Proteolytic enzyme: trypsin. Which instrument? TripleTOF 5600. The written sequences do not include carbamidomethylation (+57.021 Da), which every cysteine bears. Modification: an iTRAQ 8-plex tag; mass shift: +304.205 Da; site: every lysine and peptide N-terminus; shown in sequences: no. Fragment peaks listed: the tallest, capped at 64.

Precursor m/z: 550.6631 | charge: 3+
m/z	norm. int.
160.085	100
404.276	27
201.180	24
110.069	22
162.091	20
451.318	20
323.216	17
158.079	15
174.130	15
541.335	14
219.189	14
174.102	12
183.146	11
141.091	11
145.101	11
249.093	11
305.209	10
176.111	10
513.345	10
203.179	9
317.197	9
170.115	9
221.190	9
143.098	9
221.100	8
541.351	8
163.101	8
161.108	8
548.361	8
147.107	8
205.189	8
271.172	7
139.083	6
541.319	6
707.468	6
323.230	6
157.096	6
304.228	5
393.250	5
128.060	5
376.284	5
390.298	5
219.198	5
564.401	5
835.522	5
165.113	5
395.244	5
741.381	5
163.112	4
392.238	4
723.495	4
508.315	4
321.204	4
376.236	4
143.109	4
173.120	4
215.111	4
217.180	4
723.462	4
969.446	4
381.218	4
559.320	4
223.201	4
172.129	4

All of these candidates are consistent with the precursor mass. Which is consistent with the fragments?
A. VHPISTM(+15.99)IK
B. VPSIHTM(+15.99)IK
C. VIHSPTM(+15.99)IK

A fits best.

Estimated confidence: very high
Peaks accounted for: H immonium (110.07), b2^2 (271.17), intact tag (305.21), b4^2 (376.24), a1 (376.28), b1 (404.28), y1 (451.32), a2 (513.35), b2 (541.34), y2 (564.40)